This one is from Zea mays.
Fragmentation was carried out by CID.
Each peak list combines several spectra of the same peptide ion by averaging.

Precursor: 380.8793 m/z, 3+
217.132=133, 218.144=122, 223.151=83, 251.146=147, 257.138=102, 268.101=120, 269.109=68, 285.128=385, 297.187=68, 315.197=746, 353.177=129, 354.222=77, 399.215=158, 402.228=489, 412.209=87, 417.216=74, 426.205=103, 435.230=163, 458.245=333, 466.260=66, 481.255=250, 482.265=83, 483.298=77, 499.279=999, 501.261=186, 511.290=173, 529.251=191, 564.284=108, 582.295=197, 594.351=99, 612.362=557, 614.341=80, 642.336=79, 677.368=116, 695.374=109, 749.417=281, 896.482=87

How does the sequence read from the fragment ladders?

Precursor m/z = 380.8793, charge = 3+, neutral mass = 1139.616 Da.

y ions: C-terminus first, starting mass water plus a proton (19.018):
y2 218.144: +199.126 = a gap that could be A + K
y3 315.197: +97.053 = P
y4 402.228: +87.031 = S
y5 499.279: +97.051 = P
y6 612.362: +113.083 = L/I
y7 749.417: +137.055 = H
y8 896.482: +147.065 = F
From the last y ion to the whole peptide (MH+): 244.14 = a gap that could be L/I + M

b ions: N-terminus first, starting mass one proton (1.007):
b(n) 529.251: +528.244 = an unresolved gap
b(n) 642.336: +113.085 = L/I

What the steps support is [gap 244.14]FHLPSP[gap 199.126]; they leave the rest open. Each L may be isoleucine.

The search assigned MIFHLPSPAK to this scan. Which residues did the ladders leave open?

244.14 = MI (calculated 244.125)
199.126 = AK (calculated 199.132)
The peptide's calculated mass is 1139.616 Da.

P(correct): 99%
Fragment matches: {"y5": 499.279, "y3": 315.197, "y6": 612.362, "y4": 402.228, "FH internal": 285.128, "y7": 749.417, "b4": 529.251, "a4": 501.261, "IFHL internal": 511.290, "HLPS internal": 435.230, "HL internal": 251.146, "a2": 217.132, "PSPA internal": 353.177, "y2": 218.144, "FH-28 internal": 257.138, "y6-18": 594.351, "y8": 896.482, "HL-28 internal": 223.151, "a5": 614.341, "b5": 642.336, "y3-18": 297.187}